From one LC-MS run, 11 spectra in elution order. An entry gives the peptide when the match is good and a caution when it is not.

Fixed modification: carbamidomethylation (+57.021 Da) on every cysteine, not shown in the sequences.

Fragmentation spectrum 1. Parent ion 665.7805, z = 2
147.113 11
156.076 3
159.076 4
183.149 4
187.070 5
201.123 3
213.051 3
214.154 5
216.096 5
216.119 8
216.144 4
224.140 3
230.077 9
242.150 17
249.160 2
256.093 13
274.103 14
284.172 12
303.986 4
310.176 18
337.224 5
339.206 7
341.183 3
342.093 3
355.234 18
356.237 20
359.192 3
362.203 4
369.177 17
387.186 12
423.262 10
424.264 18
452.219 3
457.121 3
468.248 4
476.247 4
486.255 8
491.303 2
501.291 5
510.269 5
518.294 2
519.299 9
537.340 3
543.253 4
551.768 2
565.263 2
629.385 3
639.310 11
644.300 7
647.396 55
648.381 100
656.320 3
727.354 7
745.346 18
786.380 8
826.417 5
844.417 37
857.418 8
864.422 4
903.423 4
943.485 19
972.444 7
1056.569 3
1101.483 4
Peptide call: DNEDAFYNSQK (confidence 90%)
Intensity explained: 12%
Assigned peaks:
ion	m/z
y1+	147.11
y3+	362.20
y4+	476.25
y5+	639.31
y6+	786.38
y7+	857.42
y8+	972.44
y9+	1101.48
b2+	230.08
b2-NH3+	213.05
b3-NH3+	342.09
b4-NH3+	457.12
Another precursor seems to contribute: DASLVVTTSGDHK, charge 2, m/z 665.34; its peaks: b2+ 187.07, b3+ 274.10, y2+ 284.17, b4+ 387.19, b5+ 486.26, y5+ 543.25, y6+ 644.30, y7+ 745.35, y8+ 844.42, y9+ 943.49, y10+ 1056.57

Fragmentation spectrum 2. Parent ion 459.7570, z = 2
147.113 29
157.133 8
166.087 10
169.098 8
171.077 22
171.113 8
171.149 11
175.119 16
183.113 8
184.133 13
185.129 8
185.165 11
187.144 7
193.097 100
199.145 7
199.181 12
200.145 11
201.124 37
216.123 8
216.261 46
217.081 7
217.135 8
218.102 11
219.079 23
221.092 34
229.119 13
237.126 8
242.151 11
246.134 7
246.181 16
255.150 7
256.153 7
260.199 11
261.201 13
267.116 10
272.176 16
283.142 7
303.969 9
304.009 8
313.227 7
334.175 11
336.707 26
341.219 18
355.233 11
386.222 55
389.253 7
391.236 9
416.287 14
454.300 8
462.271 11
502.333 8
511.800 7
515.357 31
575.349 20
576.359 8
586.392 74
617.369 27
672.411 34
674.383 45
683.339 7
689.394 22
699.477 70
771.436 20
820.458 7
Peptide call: FPGDLITR (confidence 98%)
Intensity explained: 16%
Assigned peaks:
ion	m/z
y1+	175.12
y3+	389.25
y4+	502.33
y5+	617.37
y6+	674.38
y7+	771.44
y7++	386.22
a2+	217.14
Another precursor seems to contribute: GYLAVAVVK, charge 2, m/z 460.28; its peaks: y1+ 147.11, b2+ 221.09, y2+ 246.18, b3+ 334.18, y4+ 416.29, y5+ 515.36, y6+ 586.39, y7+ 699.48

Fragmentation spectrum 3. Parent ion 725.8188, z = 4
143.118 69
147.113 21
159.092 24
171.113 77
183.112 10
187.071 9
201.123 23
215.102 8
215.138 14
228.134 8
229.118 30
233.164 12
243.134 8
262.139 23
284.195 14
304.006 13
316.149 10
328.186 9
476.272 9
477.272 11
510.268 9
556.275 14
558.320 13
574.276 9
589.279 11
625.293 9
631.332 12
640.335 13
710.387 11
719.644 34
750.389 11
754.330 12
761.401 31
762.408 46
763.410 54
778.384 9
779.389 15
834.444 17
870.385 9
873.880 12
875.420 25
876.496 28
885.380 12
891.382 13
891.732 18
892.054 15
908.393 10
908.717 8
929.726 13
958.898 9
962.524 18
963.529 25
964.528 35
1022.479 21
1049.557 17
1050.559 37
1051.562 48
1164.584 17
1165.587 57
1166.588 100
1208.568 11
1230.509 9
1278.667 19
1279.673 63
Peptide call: IDSLM[Oxidation]ENDREQSHVMDVMEDSFTR (confidence 80%); alternatively IDSLMENDREQSHVM[Oxidation]DVMEDSFTR (confidence 10%)
Assigned peaks (top candidate):
ion	m/z
y4+	510.27
y5+	625.29
y6+	754.33
y7+	885.38
y10+	1230.51
y22+++	891.38
y23+++	929.73
b2+	229.12
b3+	316.15
b16++	958.90
b8-CH4SO+	870.39
a2+	201.12

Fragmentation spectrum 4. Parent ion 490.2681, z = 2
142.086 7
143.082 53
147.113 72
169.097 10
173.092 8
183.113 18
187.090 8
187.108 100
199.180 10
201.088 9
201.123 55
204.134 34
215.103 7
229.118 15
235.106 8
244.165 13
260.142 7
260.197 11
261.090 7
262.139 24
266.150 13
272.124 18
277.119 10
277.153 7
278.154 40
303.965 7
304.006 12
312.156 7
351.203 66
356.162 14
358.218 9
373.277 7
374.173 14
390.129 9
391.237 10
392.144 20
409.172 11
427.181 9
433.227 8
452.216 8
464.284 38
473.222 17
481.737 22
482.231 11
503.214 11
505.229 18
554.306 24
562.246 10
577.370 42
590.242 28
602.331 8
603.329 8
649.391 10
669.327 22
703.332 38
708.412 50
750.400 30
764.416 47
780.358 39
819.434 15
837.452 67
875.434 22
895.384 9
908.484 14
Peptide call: AAEMLLFGK (confidence 99%)
Intensity explained: 46%
Assigned peaks:
ion	m/z
y1+	147.11
y2+	204.13
y3+	351.20
y4+	464.28
y5+	577.37
y6+	708.41
y7+	837.45
y8+	908.48
b2+	143.08
b3+	272.12
y2-NH3+	187.11
y7-H2O+	819.43
int AE-CO	173.09
int AE	201.09
int EM	261.09
int EML-H2O	356.16
int MLL	358.22
int EML	374.17

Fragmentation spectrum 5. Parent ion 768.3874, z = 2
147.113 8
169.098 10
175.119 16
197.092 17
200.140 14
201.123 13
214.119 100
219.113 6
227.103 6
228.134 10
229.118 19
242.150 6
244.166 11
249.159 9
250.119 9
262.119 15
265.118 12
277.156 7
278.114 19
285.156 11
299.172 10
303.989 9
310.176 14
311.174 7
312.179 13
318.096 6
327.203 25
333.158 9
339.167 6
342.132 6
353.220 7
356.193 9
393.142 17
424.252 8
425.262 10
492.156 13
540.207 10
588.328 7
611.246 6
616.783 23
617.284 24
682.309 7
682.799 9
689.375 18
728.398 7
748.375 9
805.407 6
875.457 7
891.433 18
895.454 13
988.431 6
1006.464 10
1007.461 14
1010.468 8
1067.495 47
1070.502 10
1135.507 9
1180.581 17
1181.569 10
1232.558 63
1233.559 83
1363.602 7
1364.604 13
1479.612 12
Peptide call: LGNALGDFSCVNLR (confidence 90%)
Intensity explained: 14%
Assigned peaks:
ion	m/z
y1+	175.12
y6+	748.38
y7+	895.45
y8+	1010.47
y9+	1067.50
y10+	1180.58
b3+	285.16
b4+	356.19
b4-NH3+	339.17

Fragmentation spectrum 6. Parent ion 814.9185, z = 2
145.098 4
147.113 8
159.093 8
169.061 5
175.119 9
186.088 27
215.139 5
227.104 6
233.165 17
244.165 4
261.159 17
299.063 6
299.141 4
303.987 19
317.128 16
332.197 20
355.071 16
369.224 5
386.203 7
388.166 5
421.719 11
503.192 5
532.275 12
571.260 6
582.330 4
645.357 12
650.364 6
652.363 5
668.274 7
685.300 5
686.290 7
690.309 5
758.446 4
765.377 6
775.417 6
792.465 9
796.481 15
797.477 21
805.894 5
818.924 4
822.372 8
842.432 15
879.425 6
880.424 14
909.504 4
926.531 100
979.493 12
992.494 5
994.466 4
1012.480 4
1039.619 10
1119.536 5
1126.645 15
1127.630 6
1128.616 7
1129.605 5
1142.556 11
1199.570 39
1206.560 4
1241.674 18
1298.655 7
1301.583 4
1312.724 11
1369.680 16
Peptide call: ANMADSLPALLEQQK (confidence 99%)
Intensity explained: 39%
Assigned peaks:
ion	m/z
y1+	147.11
y4+	532.28
y5+	645.36
y6+	758.45
y8+	926.53
y9+	1039.62
y10+	1126.65
y11+	1241.67
y12+	1312.72
b2+	186.09
b3+	317.13
b4+	388.17
b5+	503.19
y3-NH3+	386.20
y8-NH3+	909.50
b2-NH3+	169.06
b7-H2O+	685.30
b7-NH3+	686.29
int PALLEQ	652.36

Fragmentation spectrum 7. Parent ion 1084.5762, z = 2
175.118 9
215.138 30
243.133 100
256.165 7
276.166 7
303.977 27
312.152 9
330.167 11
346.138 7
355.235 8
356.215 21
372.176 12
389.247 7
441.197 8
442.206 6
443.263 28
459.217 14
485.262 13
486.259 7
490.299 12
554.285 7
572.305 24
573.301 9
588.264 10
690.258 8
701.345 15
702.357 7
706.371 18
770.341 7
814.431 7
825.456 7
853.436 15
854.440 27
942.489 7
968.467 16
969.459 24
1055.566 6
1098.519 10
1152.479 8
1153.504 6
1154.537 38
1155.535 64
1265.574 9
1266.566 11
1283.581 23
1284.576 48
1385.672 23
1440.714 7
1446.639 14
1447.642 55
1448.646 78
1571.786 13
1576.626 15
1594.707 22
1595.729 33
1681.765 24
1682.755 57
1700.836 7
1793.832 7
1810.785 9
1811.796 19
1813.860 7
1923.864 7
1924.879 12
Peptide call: LAAVLESVDQSLQLEEPQAK (confidence 90%)
Intensity explained: 13%
Assigned peaks:
ion	m/z
y4+	443.26
y5+	572.31
y6+	701.35
y7+	814.43
y8+	942.49
y9+	1055.57
y12+	1385.67
y14+	1571.79
y15+	1700.84
b3+	256.17
b4+	355.24
y5-H2O+	554.29
Another precursor seems to contribute: IEIESFYEGEDFSETLTR, charge 2, m/z 1083.00; its peaks: y1+ 175.12, b2+ 243.13, y2+ 276.17, b4+ 485.26, y4+ 490.30, y6+ 706.37, y7+ 853.44, y8+ 968.47, y10+ 1154.54, y11+ 1283.58, y12+ 1446.64

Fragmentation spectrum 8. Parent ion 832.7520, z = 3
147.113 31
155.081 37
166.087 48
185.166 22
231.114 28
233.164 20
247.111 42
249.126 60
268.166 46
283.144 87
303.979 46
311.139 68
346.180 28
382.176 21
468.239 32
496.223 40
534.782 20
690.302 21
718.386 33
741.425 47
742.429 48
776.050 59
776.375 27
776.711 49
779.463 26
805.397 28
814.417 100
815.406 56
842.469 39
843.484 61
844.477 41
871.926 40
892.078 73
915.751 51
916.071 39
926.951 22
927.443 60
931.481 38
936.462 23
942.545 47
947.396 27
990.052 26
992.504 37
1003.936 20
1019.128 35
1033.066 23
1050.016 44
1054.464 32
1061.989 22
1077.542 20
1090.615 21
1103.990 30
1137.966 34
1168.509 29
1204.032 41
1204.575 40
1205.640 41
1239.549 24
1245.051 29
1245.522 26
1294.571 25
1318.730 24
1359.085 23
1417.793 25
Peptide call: LGPMNLQDPFDLSHNVAANVTSR (confidence 90%)
Intensity explained: 19%
Assigned peaks:
ion	m/z
y7+	718.39
y10++	534.78
y15++	814.42
y16++	871.93
y18++	992.50
y21+++	776.05
b3+	268.17
y17-H2O++	926.95
y17-NH3++	927.44
b5-NH3+	496.22

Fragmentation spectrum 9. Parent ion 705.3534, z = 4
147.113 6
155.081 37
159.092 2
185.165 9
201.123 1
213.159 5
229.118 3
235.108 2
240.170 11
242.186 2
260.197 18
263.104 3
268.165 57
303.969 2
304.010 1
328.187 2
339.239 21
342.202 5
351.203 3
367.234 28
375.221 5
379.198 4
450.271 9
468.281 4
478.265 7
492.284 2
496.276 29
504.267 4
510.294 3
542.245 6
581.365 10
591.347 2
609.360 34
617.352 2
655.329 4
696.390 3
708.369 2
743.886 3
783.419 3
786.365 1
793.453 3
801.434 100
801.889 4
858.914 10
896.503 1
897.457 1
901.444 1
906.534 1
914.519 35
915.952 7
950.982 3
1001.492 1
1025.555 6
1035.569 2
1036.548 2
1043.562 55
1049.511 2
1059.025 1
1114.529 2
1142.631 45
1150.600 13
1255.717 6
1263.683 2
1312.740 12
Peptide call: VIDFVENTALDDAEEESFRQLHLK (confidence 90%)
Intensity explained: 10%
Assigned peaks:
ion	m/z
y1+	147.11
y2+	260.20
y11++	708.37
y12++	743.89
y14++	858.91
y16++	950.98
y17++	1001.49
b2+	213.16
b3+	328.19
y2-H2O+	242.19
y18-H2O++	1049.51
y19-NH3++	1114.53
a2+	185.17
Another precursor seems to contribute: PGIVELPSLEDLK, charge 2, m/z 705.40; its peaks: b2+ 155.08, b3+ 268.17, b4+ 367.23, y3+ 375.22, b5+ 496.28, y4+ 504.27, b6+ 609.36, y5+ 617.35, y7+ 801.43, b9+ 906.53, y8+ 914.52, b10+ 1035.57, y9+ 1043.56, y10+ 1142.63, b11+ 1150.60, y11+ 1255.72, b12+ 1263.68, y12+ 1312.74

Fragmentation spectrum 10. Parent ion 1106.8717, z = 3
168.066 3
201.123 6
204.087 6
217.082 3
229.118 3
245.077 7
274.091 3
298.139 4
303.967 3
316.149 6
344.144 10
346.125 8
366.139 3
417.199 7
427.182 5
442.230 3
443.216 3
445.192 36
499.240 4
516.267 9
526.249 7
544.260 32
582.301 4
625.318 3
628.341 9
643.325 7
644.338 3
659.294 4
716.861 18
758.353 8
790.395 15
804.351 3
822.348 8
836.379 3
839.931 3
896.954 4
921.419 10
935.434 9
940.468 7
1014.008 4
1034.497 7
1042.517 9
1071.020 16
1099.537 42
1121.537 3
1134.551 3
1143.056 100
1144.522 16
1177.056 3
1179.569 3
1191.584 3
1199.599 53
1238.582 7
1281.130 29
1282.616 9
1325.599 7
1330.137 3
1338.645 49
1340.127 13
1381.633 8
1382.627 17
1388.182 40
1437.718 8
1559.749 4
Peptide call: VTDEVVDYISGGGFSNVFPRPSYQEEAVTR (confidence 99%)
Intensity explained: 80%
Assigned peaks:
ion	m/z
y10+	1179.57
y12++	716.86
y13++	790.40
y14++	839.93
y15++	896.95
y16++	940.47
y17++	1014.01
y18++	1042.52
y19++	1071.02
y20++	1099.54
y21++	1143.06
y22++	1199.60
y23++	1281.13
y24++	1338.65
y25++	1388.18
y26++	1437.72
y28++	1559.75
b2+	201.12
b3+	316.15
b4+	445.19
b5+	544.26
b6+	643.33
b7+	758.35
b8+	921.42
b9+	1034.50
b10+	1121.54
y21-NH3++	1134.55
y24-NH3++	1330.14
b3-H2O+	298.14
b4-H2O+	427.18
b5-H2O+	526.25
b6-H2O+	625.32
a4+	417.20
a5+	516.27
int TD	217.08
int EV	229.12
int DE	245.08
int DEV	344.14
int TDE	346.13
int DEVV	443.22

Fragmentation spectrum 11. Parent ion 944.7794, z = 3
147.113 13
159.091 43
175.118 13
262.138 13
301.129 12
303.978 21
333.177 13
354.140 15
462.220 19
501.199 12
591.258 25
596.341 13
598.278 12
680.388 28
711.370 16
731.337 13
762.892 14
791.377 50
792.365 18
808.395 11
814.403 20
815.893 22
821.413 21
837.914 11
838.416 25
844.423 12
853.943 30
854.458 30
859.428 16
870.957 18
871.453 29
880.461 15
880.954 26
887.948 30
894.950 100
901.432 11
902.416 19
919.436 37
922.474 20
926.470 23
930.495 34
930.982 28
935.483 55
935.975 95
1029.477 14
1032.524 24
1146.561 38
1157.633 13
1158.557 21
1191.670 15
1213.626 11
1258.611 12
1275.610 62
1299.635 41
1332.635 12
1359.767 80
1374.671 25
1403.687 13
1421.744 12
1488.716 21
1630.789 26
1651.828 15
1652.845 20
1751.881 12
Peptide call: ENQESLGSLAEWNVENLQSLEEADK (confidence 99%)
Intensity explained: 29%
Assigned peaks:
ion	m/z
y1+	147.11
y2+	262.14
y3+	333.18
y4+	462.22
y5+	591.26
y7+	791.38
y8+	919.44
y9+	1032.52
y10+	1146.56
y11+	1275.61
y12+	1374.67
y13+	1488.72
y14++	837.91
y15++	902.42
b4+	501.20
b10+	1029.48
y8-H2O+	901.43
b3-H2O+	354.14
Imm-W	159.09

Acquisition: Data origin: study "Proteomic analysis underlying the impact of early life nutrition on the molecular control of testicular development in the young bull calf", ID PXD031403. The sample is from Bos taurus. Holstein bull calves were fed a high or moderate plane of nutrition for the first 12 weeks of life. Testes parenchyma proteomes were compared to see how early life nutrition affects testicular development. Conditions of this sample: material: testes parenchyma. The proteins were cleaved with trypsin. Instrument: Q Exactive (fragmentation by HCD).